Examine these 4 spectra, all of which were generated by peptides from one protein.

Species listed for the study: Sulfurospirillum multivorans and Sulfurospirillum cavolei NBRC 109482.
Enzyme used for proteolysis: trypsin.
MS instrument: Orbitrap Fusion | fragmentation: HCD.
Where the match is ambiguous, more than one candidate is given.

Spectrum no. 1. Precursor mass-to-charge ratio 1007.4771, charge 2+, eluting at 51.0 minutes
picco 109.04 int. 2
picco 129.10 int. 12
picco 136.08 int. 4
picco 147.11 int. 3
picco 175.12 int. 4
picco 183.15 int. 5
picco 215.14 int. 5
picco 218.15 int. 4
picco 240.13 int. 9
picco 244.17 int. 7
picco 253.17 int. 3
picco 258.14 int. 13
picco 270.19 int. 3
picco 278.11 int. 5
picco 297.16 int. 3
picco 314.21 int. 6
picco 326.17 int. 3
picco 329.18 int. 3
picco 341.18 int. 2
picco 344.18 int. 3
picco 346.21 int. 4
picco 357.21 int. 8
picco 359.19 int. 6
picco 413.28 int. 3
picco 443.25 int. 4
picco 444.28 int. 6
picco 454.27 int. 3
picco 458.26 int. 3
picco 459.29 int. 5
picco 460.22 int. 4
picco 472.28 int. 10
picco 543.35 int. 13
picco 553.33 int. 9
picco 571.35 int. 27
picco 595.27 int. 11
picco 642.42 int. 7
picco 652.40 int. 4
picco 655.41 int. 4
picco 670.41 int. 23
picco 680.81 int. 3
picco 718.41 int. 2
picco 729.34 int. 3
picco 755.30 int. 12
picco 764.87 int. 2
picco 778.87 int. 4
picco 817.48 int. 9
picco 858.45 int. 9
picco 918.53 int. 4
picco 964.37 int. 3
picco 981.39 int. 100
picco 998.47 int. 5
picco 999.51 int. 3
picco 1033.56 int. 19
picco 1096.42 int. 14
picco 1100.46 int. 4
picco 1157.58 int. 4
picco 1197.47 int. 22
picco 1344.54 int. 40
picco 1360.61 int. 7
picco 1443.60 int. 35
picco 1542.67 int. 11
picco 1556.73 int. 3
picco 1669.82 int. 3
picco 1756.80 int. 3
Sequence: KETLVVFTDPEC(cam)PYC(cam)R
Conf.: 0.99
Other possibilities: n/a
Assignments:
- Y immonium, 136.08
- y1, 175.12
- internal-TL, 215.14
- b2-H2O, 240.13
- b2, 258.14
- internal-TLV, 314.21
- internal-ETL-H2O, 326.17
- b3-H2O, 341.18
- internal-ETL, 344.18
- b3, 359.19
- internal-TLVV, 413.28
- internal-ETLV, 443.25
- a4, 444.28
- b4-H2O, 454.27
- b4, 472.28
- a5, 543.35
- b5-H2O, 553.33
- b5, 571.35
- y4, 595.27
- a6, 642.42
- b6-H2O, 652.40
- b6, 670.41
- y5, 755.30
- b7, 817.48
- b8, 918.53
- y7-NH3, 964.37
- y7, 981.39
- parent-H2O++, 998.47
- b9, 1033.56
- y8, 1096.42
- y9, 1197.47
- y10, 1344.54
- y11, 1443.60
- y12, 1542.67
- y14, 1756.80

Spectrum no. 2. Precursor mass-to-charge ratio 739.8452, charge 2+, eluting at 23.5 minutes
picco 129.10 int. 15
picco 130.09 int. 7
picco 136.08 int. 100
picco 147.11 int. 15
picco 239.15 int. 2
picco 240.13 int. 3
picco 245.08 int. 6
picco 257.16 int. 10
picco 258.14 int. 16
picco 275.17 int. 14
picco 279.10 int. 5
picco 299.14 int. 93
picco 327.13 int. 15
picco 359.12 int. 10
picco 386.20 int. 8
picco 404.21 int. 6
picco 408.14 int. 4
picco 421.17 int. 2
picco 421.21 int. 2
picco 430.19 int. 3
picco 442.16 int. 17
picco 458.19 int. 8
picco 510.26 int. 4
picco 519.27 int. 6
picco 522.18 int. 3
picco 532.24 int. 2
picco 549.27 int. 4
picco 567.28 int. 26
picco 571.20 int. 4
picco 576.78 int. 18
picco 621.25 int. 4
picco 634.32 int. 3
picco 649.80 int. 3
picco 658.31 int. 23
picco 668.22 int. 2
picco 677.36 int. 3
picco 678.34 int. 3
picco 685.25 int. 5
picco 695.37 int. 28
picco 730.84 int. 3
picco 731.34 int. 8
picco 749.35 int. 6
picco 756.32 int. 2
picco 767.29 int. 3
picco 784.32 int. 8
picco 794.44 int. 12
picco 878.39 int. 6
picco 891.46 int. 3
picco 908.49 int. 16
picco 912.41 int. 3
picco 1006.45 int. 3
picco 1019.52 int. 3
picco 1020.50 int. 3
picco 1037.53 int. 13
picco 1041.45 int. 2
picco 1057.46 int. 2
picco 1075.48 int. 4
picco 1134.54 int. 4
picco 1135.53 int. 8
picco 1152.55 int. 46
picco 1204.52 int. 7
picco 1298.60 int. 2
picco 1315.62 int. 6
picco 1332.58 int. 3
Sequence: YYDENVKYEQK
Conf.: 0.99
Other possibilities: n/a
Assignments:
- y1-H2O, 129.10
- y1-NH3, 130.09
- Y immonium, 136.08
- y1, 147.11
- internal-DE, 245.08
- y2-H2O, 257.16
- y2-NH3, 258.14
- y2, 275.17
- internal-YD, 279.10
- a2, 299.14
- b2, 327.13
- internal-DEN, 359.12
- y3-H2O, 386.20
- y3, 404.21
- internal-YDE, 408.14
- internal-YEQ, 421.17
- internal-KYE, 421.21
- b3, 442.16
- internal-DENV, 458.19
- y8-H2O++, 510.26
- y8++, 519.27
- internal-YDEN, 522.18
- y4-H2O, 549.27
- y4, 567.28
- b4, 571.20
- y9++, 576.78
- y10-NH3++, 649.80
- y10++, 658.31
- b5-NH3, 668.22
- y5-H2O, 677.36
- y5-NH3, 678.34
- b5, 685.25
- y5, 695.37
- parent-H2O++, 730.84
- parent-NH3++, 731.34
- a6, 756.32
- b6-NH3, 767.29
- b6, 784.32
- y6, 794.44
- y7-NH3, 891.46
- y7, 908.49
- b7, 912.41
- y8-H2O, 1019.52
- y8-NH3, 1020.50
- y8, 1037.53
- b8-H2O, 1057.46
- b8, 1075.48
- y9-H2O, 1134.54
- y9-NH3, 1135.53
- y9, 1152.55
- b9, 1204.52
- y10-NH3, 1298.60
- y10, 1315.62
- b10, 1332.58

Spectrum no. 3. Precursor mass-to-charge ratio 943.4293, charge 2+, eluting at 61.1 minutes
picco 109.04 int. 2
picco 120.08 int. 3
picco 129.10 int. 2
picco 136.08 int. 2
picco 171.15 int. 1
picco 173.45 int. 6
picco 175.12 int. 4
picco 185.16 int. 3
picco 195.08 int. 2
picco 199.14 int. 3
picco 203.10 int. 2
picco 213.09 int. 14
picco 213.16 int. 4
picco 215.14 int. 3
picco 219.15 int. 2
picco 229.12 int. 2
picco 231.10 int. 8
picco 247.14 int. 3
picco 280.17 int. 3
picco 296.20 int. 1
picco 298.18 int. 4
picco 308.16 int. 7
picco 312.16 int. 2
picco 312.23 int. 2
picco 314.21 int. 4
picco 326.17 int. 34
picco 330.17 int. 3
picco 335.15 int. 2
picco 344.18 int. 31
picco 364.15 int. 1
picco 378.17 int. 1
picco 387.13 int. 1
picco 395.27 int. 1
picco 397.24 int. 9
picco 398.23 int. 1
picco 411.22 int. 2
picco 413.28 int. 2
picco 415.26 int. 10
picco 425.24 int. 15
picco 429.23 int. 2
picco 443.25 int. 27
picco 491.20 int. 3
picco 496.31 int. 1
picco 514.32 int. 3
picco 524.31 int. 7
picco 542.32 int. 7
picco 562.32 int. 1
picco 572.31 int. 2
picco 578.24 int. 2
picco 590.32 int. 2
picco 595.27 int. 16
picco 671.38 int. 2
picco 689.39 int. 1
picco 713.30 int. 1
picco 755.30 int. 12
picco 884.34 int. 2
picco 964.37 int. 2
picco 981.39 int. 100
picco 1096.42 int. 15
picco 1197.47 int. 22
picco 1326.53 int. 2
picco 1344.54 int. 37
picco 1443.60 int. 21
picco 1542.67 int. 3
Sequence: ETLVVFTDPEC(cam)PYC(cam)R
Conf.: 0.99
Other possibilities: n/a
Assignments:
- F immonium, 120.08
- Y immonium, 136.08
- internal-VV-CO, 171.15
- y1, 175.12
- internal-LV-CO, 185.16
- internal-VV, 199.14
- a2, 203.10
- b2-H2O, 213.09
- internal-LV, 213.16
- internal-TL, 215.14
- internal-VF-CO, 219.15
- b2, 231.10
- internal-VF, 247.14
- internal-TLV-H2O, 296.20
- internal-LVV, 312.23
- internal-TLV, 314.21
- b3-H2O, 326.17
- y2, 335.15
- b3, 344.18
- internal-FTD, 364.15
- internal-PEC(cam), 387.13
- internal-TLVV, 413.28
- a4, 415.26
- b4-H2O, 425.24
- b4, 443.25
- y7++, 491.20
- a5, 514.32
- b5-H2O, 524.31
- b5, 542.32
- y4-NH3, 578.24
- y4, 595.27
- b6-H2O, 671.38
- b6, 689.39
- y11-H2O++, 713.30
- y5, 755.30
- y6, 884.34
- y7-NH3, 964.37
- y7, 981.39
- y8, 1096.42
- y9, 1197.47
- y10-H2O, 1326.53
- y10, 1344.54
- y11, 1443.60
- y12, 1542.67

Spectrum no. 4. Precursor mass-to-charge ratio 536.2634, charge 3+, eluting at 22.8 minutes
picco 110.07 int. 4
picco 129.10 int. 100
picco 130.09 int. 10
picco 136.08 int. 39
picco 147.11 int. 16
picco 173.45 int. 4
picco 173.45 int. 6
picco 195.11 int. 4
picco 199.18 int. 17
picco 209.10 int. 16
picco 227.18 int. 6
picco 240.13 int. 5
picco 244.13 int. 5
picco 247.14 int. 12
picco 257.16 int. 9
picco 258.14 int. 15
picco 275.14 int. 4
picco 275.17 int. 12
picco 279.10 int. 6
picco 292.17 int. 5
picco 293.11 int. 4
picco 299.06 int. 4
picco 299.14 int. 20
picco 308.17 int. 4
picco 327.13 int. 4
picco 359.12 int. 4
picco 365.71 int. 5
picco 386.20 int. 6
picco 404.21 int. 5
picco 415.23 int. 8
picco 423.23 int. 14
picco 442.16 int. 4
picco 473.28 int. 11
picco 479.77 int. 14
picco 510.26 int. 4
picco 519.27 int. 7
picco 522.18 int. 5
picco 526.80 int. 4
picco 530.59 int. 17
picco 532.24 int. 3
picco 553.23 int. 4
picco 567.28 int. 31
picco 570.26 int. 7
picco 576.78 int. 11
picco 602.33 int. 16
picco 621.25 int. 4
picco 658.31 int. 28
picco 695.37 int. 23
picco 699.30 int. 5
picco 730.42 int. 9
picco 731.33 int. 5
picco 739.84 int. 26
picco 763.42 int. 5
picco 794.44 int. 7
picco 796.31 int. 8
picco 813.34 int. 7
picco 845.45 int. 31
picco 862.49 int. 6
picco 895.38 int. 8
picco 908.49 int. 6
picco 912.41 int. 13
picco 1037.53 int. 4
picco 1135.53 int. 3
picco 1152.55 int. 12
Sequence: KYYDENVKYEQK
Conf.: 0.99
Other possibilities: n/a
Assignments:
- y1-H2O, 129.10
- y1-NH3, 130.09
- Y immonium, 136.08
- y1, 147.11
- y2-H2O, 257.16
- y2-NH3, 258.14
- b2-NH3, 275.14
- y2, 275.17
- internal-YD, 279.10
- b2, 292.17
- internal-YE, 293.11
- internal-YY-CO, 299.14
- internal-YY, 327.13
- internal-DEN, 359.12
- y3-H2O, 386.20
- y3, 404.21
- internal-YYD, 442.16
- y8-H2O++, 510.26
- y8++, 519.27
- internal-YDEN, 522.18
- parent-NH3+++, 530.59
- b4-NH3, 553.23
- y4, 567.28
- b4, 570.26
- y9++, 576.78
- y10++, 658.31
- y5, 695.37
- b5, 699.30
- y11-NH3++, 731.33
- y11++, 739.84
- y6, 794.44
- b6-NH3, 796.31
- b6, 813.34
- b7-NH3, 895.38
- y7, 908.49
- b7, 912.41
- y8, 1037.53
- y9-NH3, 1135.53
- y9, 1152.55
Likely also present: LLDKEAVQR, 2+, precursor 536.31. Ions: b2 227.18, y4 473.28, y5 602.33, y6 730.42, y7 845.45

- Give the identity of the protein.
  Periplasmic thioredoxin domain-containing protein (SMUL_2918, A0AA86AP81, Sulfurospirillum multivorans).

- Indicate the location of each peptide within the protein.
  KETLVVFTDPECPYCR (125-140), ETLVVFTDPECPYCR (126-140), KYYDENVKYEQK (193-204), YYDENVKYEQK (194-204).

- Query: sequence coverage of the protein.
  That is 28 of 239 residues, so 12%.